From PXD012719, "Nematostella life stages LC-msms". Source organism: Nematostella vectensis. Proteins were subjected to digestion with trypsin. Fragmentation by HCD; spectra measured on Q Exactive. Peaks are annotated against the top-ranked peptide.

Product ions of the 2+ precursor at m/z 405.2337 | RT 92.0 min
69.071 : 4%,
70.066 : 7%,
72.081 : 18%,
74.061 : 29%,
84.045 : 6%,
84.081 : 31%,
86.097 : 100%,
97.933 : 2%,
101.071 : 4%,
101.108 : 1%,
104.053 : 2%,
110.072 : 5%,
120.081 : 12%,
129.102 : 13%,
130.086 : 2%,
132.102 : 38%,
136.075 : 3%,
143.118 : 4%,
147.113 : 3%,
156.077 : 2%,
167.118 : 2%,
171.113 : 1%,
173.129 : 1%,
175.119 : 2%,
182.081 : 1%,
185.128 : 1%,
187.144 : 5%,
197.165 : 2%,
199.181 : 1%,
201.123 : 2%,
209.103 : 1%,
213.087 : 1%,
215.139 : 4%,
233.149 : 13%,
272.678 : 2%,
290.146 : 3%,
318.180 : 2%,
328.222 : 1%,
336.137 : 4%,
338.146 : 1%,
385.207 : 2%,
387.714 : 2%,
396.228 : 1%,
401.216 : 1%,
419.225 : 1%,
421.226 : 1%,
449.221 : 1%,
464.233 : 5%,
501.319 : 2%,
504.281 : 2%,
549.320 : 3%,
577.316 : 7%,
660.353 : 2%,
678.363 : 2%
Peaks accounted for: 132.102 [y1], 233.149 [y2], 464.233 [b4], 577.316 [b5], 678.363 [b6], 215.139 [y2-18], 328.222 [y3-18], 660.353 [b6-18], 101.108 [a1], 549.320 [a5], 396.228 [parent-18^2+], 318.180 [int(GFL)], 336.137 [int(MGF)], 449.221 [int(MGFL)], 74.061 [imm(T)], 84.081 [imm(K-17)], 86.097 [imm(L/I)], 104.053 [imm(M)], 120.081 [imm(F)]
Candidate peptides: {"KMGFLTI": "more likely than not, 80%"}